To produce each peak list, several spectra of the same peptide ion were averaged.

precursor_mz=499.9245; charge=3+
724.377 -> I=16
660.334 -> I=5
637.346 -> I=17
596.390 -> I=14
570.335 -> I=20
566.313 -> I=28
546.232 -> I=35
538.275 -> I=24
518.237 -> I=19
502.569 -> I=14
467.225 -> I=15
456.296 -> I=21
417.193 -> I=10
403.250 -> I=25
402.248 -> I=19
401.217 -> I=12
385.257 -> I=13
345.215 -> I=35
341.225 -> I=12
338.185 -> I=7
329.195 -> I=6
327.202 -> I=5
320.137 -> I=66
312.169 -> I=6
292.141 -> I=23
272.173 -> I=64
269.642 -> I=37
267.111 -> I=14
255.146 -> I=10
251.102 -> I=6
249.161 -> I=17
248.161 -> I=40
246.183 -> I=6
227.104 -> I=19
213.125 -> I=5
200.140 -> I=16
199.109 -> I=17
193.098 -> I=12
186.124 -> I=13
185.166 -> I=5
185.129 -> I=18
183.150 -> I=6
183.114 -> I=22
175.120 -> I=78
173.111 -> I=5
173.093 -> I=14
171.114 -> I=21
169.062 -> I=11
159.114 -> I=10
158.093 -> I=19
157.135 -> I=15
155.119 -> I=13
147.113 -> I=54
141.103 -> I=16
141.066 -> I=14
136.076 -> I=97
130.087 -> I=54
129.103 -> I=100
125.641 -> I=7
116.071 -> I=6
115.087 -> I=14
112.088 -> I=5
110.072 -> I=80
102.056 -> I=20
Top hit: TAM(ox)RANISVHEPR
Assignment confidence: 99%
Also possible: nothing close
Formula: C61H104N22O20S; Monoisotopic mass: 1496.7518 Da; Backbone bonds with an ion: 7 of 12; Protein match: NADH-quinone oxidoreductase subunit G (nuoG, P33602); Protein positions: 713-725; Stretches of unproven order: T1-A2, M3-I7
Fragment annotation:
immonium E 102.056
immonium H 110.072
immonium R-NH3 112.088
y1-NH3+ 158.093
b2+ 173.093
y1+ 175.120
y2-NH3+ 255.146
y4++ 269.642
y2+ 272.173
y3+ 401.217
y4+ 538.275
y5+ 637.346
y6+ 724.377

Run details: Sample origin: Escherichia coli. Tandem mass spectra were obtained by HCD.